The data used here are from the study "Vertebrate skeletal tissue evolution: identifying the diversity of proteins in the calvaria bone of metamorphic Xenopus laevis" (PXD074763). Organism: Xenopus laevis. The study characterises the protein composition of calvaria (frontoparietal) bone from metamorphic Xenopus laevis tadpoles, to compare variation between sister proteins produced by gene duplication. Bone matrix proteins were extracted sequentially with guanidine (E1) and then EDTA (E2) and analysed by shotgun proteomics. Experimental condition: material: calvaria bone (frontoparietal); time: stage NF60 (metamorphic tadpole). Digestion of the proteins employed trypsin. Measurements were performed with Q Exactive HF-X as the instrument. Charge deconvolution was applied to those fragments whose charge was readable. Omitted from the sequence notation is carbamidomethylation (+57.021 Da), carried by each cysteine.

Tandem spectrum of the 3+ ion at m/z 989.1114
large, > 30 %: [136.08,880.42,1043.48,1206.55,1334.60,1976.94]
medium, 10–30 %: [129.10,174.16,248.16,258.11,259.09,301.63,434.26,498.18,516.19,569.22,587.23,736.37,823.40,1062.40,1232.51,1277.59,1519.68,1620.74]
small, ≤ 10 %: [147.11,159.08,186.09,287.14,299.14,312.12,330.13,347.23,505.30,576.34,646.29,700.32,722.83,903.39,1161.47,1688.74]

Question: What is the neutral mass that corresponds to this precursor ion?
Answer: The expression (m/z − 1.00728) × 3 evaluates to 2964.312 Da.

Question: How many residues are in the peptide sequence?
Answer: 29 residues.

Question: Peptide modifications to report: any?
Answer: Yes (deamidation on N4).

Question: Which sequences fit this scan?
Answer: EEAN[Deamidated]AALDSCVALTGQGAYYGSCAASVTK (0.95)

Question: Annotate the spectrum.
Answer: 147.11 [y1], 248.16 [y2], 347.23 [y3], 434.26 [y4], 505.30 [y5], 576.34 [y6], 736.37 [y7], 823.40 [y8], 880.42 [y9], 1043.48 [y10], 1206.55 [y11], 1277.59 [y12], 1334.60 [y13], 1519.68 [y15], 1620.74 [y16], 259.09 [b2], 330.13 [b3], 516.19 [b5], 587.23 [b6], 700.32 [b7], 1062.40 [b10], 1161.47 [b11], 1232.51 [b12], 1688.74 [b17], 129.10 [y1-H2O], 722.83 [y14-H2O++], 312.12 [b3-H2O], 498.18 [b5-H2O], 569.22 [b6-H2O], 159.08 [TG internal], 186.09 [GQ internal], 258.11 [AN[Deamidated]A internal], 287.14 [TGQ internal], 136.08 [imm Y]

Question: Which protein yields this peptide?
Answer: Cystatin fetuin-A-type domain-containing protein (XELAEV_18029649mg, A0A974CTW0), residues 228 to 256; it is shared, with other genes numbering 1.